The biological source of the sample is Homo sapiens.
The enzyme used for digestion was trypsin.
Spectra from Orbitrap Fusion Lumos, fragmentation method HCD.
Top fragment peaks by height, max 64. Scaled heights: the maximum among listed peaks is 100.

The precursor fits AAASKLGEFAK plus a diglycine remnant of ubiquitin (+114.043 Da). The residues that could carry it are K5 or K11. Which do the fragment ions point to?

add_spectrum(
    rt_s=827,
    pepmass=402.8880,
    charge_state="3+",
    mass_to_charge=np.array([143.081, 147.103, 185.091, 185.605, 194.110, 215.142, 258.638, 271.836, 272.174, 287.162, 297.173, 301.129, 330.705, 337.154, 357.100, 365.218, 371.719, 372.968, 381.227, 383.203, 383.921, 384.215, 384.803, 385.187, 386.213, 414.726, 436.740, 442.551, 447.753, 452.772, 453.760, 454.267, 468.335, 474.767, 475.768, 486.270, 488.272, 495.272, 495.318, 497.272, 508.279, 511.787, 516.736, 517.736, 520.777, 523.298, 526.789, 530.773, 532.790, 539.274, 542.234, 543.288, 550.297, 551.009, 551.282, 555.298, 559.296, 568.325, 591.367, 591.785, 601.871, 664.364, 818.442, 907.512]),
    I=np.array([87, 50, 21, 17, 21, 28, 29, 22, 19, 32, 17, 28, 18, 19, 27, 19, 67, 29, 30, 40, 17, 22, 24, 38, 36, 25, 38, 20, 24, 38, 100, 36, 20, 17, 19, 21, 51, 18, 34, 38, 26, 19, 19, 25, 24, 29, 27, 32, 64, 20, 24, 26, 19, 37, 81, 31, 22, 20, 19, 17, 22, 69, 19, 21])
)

The site turns out to be K5: AAASK(gg)LGEFAK. Evidence: b10(2+) at 530.773, y5 at 551.282 and y6 at 664.364. Fits K5. Does not fit K11.

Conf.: very strong, 99%
Fragment assignments:
| m/z | ion |
|---|---|
| 365.218 | y3 |
| 551.282 | y5 |
| 664.364 | y6 |
| 453.760 | y7(2+) |
| 497.272 | y8(2+) |
| 532.790 | y9(2+) |
| 143.081 | b2 |
| 543.288 | b5 |
| 530.773 | b10(2+) |